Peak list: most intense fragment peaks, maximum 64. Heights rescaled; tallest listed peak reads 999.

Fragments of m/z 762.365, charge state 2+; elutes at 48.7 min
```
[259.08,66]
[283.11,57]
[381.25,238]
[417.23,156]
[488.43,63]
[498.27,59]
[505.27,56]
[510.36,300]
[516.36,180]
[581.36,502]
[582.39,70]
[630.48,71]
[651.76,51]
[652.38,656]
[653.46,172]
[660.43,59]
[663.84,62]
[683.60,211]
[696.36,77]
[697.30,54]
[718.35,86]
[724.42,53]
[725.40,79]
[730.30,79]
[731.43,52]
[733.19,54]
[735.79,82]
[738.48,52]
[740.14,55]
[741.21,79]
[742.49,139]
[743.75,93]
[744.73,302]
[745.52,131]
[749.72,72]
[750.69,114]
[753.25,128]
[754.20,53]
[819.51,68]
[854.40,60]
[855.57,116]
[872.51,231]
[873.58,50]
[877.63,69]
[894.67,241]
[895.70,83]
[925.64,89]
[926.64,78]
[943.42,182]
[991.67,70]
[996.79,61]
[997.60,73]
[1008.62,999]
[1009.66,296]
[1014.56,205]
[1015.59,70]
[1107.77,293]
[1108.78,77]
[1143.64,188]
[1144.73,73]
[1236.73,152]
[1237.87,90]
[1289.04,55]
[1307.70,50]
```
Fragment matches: [(381.25, "y3 +YAK"), (510.36, "y4 +E"), (581.36, "y5 +A"), (652.38, "y6 +A"), (894.67, "y8 +EI"), (1008.62, "y9 +N"), (1107.77, "y10 +V"), (1236.73, "y11 +E"), (683.60, "y12^2 +E"), (417.23, "b4"), (516.36, "b5 +V"), (630.48, "b6 +N"), (872.51, "b8 +EI"), (943.42, "b9 +A"), (1014.56, "b10 +A"), (1143.64, "b11 +E"), (991.67, "y9-NH3"), (498.27, "b5-H2O"), (854.40, "b8-H2O"), (855.57, "b8-NH3"), (997.60, "b10-NH3"), (488.43, "a5"), (753.25, "precursor-H2O^2"), (582.39, "y5 isotope"), (653.46, "y6 isotope"), (873.58, "b8 isotope"), (895.70, "y8 isotope"), (1009.66, "y9 isotope"), (1015.59, "b10 isotope"), (1108.78, "y10 isotope"), (1144.73, "b11 isotope"), (1237.87, "y11 isotope")]
What it could be:
- SAEEVNEIAAEYAK: 0.99
Elemental formula: C65H102N16O26
Theoretical neutral mass: 1522.7151 Da
Bonds covered: 9 of 13
Protein match: Acetyl-CoA carboxylase, carboxyltransferase component (SAMN02745229_02303, A0A1M5ZIK5)
Location: 411-424

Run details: Enzyme used for proteolysis: trypsin. Ion dissociation was performed by CID. Low-resolution MS/MS; allow 0.5 m/z on fragment masses.